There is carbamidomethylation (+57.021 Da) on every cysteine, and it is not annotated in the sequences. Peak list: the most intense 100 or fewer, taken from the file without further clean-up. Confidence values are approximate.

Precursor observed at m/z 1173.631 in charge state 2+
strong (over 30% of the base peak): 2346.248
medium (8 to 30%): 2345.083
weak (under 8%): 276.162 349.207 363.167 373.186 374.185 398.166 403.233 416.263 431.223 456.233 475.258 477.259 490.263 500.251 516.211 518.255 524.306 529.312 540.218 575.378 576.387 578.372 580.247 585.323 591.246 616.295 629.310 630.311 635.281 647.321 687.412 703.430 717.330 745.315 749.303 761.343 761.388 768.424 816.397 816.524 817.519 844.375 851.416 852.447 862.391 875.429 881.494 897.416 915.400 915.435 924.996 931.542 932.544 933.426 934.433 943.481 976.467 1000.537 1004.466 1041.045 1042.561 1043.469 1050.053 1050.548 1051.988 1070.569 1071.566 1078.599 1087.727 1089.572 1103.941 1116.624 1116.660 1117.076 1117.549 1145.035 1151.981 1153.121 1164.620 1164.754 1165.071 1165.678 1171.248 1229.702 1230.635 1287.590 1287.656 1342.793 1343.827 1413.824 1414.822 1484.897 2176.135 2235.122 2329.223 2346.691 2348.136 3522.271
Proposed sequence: LGPYSQDTAALLGQDLQLLTTK (high)
PTMs: none | Elemental formula: C104H172N26O35 | Bonds covered: 16 of 21 | Neutral mass: 2345.247 Da
Annotation: [(349.207, "y3"), (403.233, "a4"), (431.223, "b4"), (490.263, "a5"), (500.251, "b5-H2O"), (518.255, "b5"), (575.378, "y5"), (703.430, "y6"), (761.343, "b7"), (816.524, "y7"), (844.375, "b8-H2O"), (862.391, "b8"), (931.542, "y8"), (932.544, "y8 M+1"), (933.426, "b9"), (934.433, "b9 M+1"), (976.467, "a10"), (1004.466, "b10"), (1042.561, "y9-NH3"), (1116.624, "y10"), (1117.076, "y21++"), (1117.549, "b11"), (1164.620, "prec-H2O++"), (1229.702, "y11"), (1230.635, "b12"), (1287.656, "b13"), (1342.793, "y12"), (1413.824, "y13"), (1414.822, "y13 M+1"), (2176.135, "y20"), (2346.248, "prec")]

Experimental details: Cleavage enzyme: trypsin. The data come from timsTOF Pro.